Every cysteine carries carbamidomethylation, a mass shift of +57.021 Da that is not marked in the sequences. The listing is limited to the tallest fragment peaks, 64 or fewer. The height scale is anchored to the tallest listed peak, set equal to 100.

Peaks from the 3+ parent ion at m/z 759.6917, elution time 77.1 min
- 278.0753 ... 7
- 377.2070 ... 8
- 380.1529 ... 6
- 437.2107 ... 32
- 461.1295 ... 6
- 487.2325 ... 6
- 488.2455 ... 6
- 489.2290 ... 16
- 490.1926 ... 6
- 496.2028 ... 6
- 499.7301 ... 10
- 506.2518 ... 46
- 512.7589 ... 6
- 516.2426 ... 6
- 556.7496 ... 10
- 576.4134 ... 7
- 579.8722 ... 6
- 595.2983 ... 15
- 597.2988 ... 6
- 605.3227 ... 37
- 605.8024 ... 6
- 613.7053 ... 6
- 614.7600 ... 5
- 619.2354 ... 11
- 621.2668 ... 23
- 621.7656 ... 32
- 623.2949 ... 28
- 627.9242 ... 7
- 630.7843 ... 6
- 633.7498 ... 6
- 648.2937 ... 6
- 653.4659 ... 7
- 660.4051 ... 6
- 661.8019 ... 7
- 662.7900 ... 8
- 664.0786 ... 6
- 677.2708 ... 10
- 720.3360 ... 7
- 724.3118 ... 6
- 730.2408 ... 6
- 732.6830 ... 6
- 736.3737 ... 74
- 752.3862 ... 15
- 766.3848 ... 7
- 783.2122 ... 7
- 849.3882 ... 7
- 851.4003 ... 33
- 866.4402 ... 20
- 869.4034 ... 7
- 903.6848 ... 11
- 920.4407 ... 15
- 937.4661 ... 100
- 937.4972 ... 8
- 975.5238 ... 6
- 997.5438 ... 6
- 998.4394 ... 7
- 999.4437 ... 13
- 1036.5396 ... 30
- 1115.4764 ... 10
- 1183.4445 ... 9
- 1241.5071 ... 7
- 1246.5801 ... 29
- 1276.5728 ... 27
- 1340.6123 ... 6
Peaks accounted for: b4 = 437.2107 | y5-H2O = 488.2455 | y5-NH3 = 489.2290 | int(IDM[Oxidation]N) = 490.1926 | b8++ = 499.7301 | y5 = 506.2518 | b9++ = 556.7496 | a5 = 595.2983 | y6 = 605.3227 | b10++ = 621.2668 | b10++ isotope = 621.7656 | b5 = 623.2949 | b11-H2O++ = 661.8019 | b6 = 736.3737 | y7 = 752.3862 | b7 = 851.4003 | y8 = 866.4402 | y9-NH3 = 920.4407 | y9 = 937.4661 | b8 = 998.4394 | y10 = 1036.5396 | b10 = 1241.5071 | b11 = 1340.6123
Match: HDAIWIDM[Oxidation]NEVANFVQGSSK
Confidence: possible
Other candidates: HDALWIDM[Oxidation]NEVANFVQGSSK (possible)
The sequence fits with Ile and with Leu.

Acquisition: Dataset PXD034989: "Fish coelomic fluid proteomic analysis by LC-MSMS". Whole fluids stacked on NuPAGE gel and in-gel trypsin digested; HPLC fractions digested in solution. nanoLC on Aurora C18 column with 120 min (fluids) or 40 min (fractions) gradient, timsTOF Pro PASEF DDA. Digestion: trypsin. The mass spectrometer used for acquisition was timsTOF Pro.